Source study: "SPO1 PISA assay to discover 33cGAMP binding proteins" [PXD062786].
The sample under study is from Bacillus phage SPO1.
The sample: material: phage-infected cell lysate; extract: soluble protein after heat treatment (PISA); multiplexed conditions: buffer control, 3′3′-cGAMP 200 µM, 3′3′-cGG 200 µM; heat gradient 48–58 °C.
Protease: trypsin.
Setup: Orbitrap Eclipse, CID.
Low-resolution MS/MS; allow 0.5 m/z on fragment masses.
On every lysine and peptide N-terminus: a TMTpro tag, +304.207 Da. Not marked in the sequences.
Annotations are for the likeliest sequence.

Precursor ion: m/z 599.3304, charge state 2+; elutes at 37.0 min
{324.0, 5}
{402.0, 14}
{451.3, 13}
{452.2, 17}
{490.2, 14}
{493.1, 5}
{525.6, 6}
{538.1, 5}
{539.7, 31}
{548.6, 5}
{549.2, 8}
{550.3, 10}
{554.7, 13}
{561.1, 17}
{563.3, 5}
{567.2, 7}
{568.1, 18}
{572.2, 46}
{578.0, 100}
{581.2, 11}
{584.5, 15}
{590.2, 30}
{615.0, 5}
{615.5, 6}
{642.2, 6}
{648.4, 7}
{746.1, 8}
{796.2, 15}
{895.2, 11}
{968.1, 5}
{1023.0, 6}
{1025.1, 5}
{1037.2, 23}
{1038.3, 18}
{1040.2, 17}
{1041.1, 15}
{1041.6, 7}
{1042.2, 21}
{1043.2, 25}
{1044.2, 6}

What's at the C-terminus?
That is arginine (R).

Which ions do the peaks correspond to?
[(402.0, "y3+"), (452.2, "b1+"), (590.2, "prec-H2O++"), (642.2, "y5-NH3+"), (746.1, "y6+"), (796.2, "b4+"), (895.2, "b5+")]

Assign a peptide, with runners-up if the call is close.
1) FSQEVQR, high, 85%

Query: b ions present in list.
b1, b4 and b5.

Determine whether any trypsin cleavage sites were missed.
No.

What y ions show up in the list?
y3 and y6.

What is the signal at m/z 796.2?
What appears at m/z 796.2 is b4+, namely the first 4 residues (FSQE), charge 1+.